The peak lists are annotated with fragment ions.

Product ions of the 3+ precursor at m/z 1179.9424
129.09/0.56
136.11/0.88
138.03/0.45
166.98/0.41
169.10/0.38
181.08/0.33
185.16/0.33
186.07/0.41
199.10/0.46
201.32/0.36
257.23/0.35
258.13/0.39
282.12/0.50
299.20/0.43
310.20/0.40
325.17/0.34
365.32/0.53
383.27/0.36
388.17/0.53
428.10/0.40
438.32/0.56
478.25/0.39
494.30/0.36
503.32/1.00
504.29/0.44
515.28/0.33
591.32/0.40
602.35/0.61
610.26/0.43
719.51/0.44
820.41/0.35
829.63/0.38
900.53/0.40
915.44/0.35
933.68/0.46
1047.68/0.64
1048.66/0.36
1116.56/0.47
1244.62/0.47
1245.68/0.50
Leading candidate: unidentified

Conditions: The sample was taken from Mus musculus. Instrument used: Orbitrap Fusion Lumos. Fragments were measured at unit resolution, so match them within 0.5 m/z.